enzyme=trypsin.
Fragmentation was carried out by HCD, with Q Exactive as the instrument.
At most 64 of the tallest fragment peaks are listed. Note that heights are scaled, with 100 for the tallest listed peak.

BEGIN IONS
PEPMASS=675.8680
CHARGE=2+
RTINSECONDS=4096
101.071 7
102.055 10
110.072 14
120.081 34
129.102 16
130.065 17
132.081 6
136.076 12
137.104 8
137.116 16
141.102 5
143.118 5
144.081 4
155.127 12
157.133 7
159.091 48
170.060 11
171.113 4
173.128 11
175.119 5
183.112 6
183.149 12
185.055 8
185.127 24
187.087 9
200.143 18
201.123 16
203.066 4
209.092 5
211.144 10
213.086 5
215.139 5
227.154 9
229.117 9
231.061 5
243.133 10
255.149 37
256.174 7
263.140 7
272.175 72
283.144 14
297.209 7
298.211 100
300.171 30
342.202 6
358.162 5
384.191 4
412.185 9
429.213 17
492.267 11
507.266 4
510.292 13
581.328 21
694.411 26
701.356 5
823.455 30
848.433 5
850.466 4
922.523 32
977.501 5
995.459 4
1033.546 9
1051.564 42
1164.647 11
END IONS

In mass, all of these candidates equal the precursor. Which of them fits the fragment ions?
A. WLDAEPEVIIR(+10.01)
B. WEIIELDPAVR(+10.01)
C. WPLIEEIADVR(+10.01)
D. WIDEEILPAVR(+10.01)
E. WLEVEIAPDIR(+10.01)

Answer: E
b and y ions matched: 5 for A, 4 for B, 2 for C, 4 for D and 11 for E.

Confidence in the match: firm, 99%
Ions assigned:
y1 185.127
y2 298.211
y4 510.292
y5 581.328
y6 694.411
y7 823.455
y8 922.523
y9 1051.564
y10 1164.647
b2 300.171
b3 429.213
y9-H2O 1033.546
a2 272.175
int. EV-CO 201.123
int. PD 213.086
int. LE-CO 215.139
int. EV 229.117
int. LE 243.133
int. LEV 342.202
int. EVE 358.162
imm E 102.055
imm W 159.091